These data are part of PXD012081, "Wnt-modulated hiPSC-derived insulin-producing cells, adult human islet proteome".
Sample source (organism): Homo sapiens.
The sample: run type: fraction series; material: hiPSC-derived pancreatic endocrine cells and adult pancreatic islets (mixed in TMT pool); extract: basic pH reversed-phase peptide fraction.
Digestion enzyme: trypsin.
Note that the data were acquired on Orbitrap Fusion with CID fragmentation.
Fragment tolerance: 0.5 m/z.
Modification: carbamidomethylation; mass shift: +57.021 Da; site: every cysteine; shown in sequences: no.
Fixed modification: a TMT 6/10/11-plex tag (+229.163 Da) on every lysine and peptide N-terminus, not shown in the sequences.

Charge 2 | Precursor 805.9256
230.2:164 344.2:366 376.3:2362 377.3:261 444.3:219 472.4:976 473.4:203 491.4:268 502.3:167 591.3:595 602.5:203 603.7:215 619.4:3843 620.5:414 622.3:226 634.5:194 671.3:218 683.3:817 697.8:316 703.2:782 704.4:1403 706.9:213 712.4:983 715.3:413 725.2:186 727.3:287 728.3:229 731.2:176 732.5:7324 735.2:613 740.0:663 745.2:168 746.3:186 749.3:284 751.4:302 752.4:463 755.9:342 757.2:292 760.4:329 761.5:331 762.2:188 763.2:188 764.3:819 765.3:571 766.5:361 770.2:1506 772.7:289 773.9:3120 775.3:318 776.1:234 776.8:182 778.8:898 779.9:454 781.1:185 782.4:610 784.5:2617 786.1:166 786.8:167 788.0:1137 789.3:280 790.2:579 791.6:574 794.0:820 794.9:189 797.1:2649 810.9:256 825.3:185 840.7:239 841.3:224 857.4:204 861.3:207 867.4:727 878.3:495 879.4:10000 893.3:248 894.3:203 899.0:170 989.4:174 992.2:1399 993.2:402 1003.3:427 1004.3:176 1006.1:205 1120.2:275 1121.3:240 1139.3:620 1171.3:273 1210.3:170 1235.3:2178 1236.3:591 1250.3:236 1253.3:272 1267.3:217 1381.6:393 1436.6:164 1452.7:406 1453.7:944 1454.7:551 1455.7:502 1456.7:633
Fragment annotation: b1 at 344.2, y1 at 376.3, y1 M+1 at 377.3, a2 at 444.3, b2 at 472.4, y2 at 491.4, a3 at 591.3, b3 at 619.4, b3 M+1 at 620.5, y3 at 622.3, a4 at 704.4, b4-NH3 at 715.3, b4 at 732.5, y4-H2O at 764.3, y4 at 782.4, parent-H2O++ at 797.1, y5 at 879.4, y6 at 992.2, y6 M+1 at 993.2, b8 at 1235.3, b8 M+1 at 1236.3
Putative peptide: NQFIPCMDK (secure)
PTMs: only the fixed ones
Molecular formula: C65[13C]8H117N15[15N]2O19S2
Calculated mass: 1609.8362 Da
Error: +0.3 ppm
Share of listed intensity explained: 52%
Cleavages seen: 8 of 8
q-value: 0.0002
Source protein: Transformation/transcription domain-associated protein (TRRAP, Q9Y4A5)
Location: 345-353
Organism: Homo sapiens